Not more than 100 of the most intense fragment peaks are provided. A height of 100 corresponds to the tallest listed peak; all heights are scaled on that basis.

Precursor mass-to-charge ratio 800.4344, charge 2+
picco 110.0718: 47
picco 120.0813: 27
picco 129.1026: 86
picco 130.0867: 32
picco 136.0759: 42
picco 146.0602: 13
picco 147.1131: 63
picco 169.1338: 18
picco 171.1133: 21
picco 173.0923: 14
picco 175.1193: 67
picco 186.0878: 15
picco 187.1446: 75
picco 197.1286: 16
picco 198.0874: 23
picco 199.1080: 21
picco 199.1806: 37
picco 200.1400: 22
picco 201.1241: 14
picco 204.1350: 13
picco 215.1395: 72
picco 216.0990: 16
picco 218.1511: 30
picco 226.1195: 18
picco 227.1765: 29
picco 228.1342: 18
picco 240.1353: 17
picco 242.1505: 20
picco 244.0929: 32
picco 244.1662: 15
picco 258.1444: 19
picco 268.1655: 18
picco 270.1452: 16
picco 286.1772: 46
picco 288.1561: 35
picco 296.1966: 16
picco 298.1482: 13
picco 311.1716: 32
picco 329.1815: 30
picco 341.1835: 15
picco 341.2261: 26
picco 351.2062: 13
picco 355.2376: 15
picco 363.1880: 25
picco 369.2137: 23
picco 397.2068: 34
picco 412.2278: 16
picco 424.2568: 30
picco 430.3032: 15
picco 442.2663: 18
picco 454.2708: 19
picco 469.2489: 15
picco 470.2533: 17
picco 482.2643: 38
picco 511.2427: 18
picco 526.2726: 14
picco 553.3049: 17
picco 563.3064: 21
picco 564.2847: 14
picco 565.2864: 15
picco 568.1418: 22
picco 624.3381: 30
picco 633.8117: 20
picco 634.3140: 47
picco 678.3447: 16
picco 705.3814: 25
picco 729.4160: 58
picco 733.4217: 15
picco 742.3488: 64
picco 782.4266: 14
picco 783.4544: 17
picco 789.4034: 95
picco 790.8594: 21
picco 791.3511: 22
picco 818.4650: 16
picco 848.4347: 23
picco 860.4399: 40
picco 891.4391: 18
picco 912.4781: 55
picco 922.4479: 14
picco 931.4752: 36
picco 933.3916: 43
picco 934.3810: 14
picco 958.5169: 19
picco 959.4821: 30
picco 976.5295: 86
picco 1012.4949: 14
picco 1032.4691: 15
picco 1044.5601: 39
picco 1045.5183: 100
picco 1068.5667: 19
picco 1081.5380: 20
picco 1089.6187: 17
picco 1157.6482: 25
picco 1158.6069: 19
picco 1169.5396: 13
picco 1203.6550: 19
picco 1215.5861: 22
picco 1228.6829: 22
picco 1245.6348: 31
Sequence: LLQSIGQAPESISEK - 0.90
Monoisotopic mass: 1598.8516 Da; Share of listed intensity explained: 28%; Bond coverage: 9 of 14; Neutral mass: 1598.854 Da
Interpreted peaks: y1 147.11; y3 363.19; y5 563.31; y7 789.40; y8 860.44; y10 1045.52; y11 1158.61; y12 1245.63; b2 227.18; b3 355.24; b4 442.27; y1-H2O 129.10; y1-NH3 130.09; y2-H2O 258.14; y13-H2O++ 678.34; b4-H2O 424.26; a2 199.18; int SIS-H2O 270.15; int SIS 288.16; int LQS-H2O 311.17; int LQS 329.18

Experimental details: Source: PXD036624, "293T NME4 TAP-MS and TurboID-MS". Source species: Homo sapiens. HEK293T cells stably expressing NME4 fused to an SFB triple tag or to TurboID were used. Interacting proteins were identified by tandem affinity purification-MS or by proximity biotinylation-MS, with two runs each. Experimental condition: strain: HEK293T; material: cells; treatment: bait: NME4. The proteins were cleaved with trypsin. Fragmentation by HCD; spectra measured on Q Exactive HF.